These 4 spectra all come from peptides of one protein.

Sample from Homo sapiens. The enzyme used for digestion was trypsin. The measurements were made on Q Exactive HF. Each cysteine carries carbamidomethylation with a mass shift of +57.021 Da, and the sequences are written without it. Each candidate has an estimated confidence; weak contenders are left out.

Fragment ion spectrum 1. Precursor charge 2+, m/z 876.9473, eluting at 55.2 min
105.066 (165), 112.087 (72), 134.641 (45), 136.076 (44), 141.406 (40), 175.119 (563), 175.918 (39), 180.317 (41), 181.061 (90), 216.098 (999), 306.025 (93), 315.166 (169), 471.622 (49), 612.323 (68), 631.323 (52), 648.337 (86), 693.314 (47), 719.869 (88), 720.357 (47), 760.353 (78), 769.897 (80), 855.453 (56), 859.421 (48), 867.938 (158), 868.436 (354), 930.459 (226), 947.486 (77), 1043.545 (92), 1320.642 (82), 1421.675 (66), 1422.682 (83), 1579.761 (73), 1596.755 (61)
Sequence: SQVTNYLGIEWMRR
Confidence in the match: high
Also possible: none found
Assigned peaks:
112.087 R-NH3 immonium
136.076 Y immonium
175.119 y_1
216.098 b_2
315.166 b_3
612.323 y_9++
631.323 y_4-NH3
648.337 y_4
693.314 b_6
719.869 y_11++
760.353 y_5-NH3
867.938 precursor-H2O++
868.436 precursor-NH3++
930.459 y_7-NH3
947.486 y_7
1043.545 y_8-NH3
1320.642 y_10-NH3
1422.682 b_12

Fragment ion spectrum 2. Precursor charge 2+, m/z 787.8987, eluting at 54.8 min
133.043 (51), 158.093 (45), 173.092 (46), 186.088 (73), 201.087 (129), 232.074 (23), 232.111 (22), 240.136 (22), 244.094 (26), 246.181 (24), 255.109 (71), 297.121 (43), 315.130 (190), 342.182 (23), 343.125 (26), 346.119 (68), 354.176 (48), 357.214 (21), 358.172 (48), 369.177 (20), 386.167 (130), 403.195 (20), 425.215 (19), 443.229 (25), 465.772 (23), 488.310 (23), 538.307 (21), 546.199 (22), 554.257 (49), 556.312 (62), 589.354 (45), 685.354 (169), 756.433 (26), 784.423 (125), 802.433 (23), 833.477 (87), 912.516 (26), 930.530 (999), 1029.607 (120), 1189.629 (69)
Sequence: AENACVPPFTIEVK
Confidence in the match: high
Also possible: none found
Assigned peaks:
133.043 C(cam) immonium
158.093 internal NA-CO
173.092 a_2
186.088 internal NA
201.087 b_2
232.074 internal AC
244.094 internal EN
246.181 y_2
297.121 b_3-H2O
315.130 b_3
342.182 internal PPF
346.119 internal NAC
357.214 y_3-H2O
358.172 a_4
386.167 b_4
443.229 internal PPFT
465.772 y_8++
488.310 y_4
546.199 b_5
556.312 internal PPFTI
589.354 y_5
685.354 internal PPFTIE
833.477 y_7
912.516 y_8-H2O
930.530 y_8
1029.607 y_9
1189.629 y_10

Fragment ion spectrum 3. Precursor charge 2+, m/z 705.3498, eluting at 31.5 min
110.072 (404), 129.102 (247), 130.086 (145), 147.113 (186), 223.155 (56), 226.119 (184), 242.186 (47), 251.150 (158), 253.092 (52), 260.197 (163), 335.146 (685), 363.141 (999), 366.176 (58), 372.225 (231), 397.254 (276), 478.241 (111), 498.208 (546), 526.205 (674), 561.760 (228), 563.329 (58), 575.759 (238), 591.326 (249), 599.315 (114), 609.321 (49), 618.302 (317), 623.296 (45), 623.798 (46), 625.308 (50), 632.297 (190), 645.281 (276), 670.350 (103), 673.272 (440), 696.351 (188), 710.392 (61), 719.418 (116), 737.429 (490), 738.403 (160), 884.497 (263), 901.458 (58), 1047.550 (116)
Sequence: (-17.03)-QGGHYFPKDHLK
Confidence in the match: high
Also possible: none found
Assigned peaks:
110.072 H immonium
129.102 y_1-H2O
130.086 y_1-NH3
147.113 y_1
223.155 internal HL-CO
242.186 y_2-H2O
251.150 internal HL
253.092 internal DH
260.197 y_2
335.146 a_4
363.141 b_4
366.176 internal DHL
397.254 y_3
478.241 internal PKDH
498.208 a_5
526.205 b_5
575.759 b_10++
591.326 internal PKDHL
623.296 b_11-H2O++
623.798 b_11-H2O++ M+1
632.297 b_11++
645.281 a_6
673.272 b_6
696.351 precursor-H2O++
719.418 y_6-H2O
737.429 y_6
884.497 y_7
1047.550 y_8

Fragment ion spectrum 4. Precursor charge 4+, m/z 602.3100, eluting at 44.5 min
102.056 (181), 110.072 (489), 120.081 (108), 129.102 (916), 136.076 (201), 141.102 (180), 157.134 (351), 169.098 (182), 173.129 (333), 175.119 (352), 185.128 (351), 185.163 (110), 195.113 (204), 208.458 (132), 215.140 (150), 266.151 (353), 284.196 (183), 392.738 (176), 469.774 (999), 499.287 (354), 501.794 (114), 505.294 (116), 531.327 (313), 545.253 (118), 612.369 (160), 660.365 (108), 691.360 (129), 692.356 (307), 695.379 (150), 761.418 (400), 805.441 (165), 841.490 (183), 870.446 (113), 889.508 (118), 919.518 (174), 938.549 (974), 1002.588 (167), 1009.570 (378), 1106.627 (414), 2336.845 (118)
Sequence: KAVAEIEEM(+15.99)CNILKTEGVTVR
Confidence in the match: fairly high
Also possible: none found
Assigned peaks:
102.056 E immonium
141.102 b_3-H2O++
175.119 y_1
499.287 b_5
501.794 y_9++
531.327 y_5
612.369 b_6
660.365 y_6
695.379 y_12++
761.418 y_7
870.446 b_8
889.508 y_8
1002.588 y_9

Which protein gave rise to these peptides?
Glycine amidinotransferase, mitochondrial (GATM, P50440).

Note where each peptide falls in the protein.
AENACVPPFTIEVK (83-96), QGGHYFPKDHLK (110-121), KAVAEIEEMCNILKTEGVTVR (122-142), SQVTNYLGIEWMRR (270-283).

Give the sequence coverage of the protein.
Residue count: 61 covered of 423 total (14%).